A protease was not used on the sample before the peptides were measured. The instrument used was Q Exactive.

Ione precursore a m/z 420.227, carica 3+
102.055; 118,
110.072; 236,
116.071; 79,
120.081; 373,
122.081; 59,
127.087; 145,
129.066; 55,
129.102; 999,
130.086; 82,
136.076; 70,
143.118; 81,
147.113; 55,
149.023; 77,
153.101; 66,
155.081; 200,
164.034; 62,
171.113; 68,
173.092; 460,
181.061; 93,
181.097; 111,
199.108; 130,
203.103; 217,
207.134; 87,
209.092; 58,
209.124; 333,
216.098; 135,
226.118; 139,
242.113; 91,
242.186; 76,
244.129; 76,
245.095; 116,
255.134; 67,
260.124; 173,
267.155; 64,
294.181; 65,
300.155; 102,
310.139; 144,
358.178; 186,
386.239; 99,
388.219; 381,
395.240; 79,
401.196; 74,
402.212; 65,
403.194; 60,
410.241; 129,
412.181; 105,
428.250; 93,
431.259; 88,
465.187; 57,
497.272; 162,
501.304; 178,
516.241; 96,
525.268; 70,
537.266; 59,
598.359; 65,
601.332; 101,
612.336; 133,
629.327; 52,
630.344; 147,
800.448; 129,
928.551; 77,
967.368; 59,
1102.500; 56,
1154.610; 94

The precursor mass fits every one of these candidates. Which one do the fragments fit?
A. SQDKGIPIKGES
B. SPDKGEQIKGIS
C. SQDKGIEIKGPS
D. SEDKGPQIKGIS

C
Series b and y, matched ions: 7 for A, 0 for B, 10 for C and 0 for D.

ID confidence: high, 99%
Annotation: {"388.219": "y4+", "203.103": "y2+", "501.304": "y5+", "260.124": "y3+", "630.344": "y6+", "216.098": "b2+", "612.336": "y6-H2O+", "800.448": "y8+", "102.055": "immonium E", "300.155": "int(GIE)", "601.332": "a6+", "516.241": "b5+", "1154.610": "y11-NH3+", "428.250": "int(KGIE)", "242.113": "y3-H2O+", "928.551": "y9+", "629.327": "b6+"}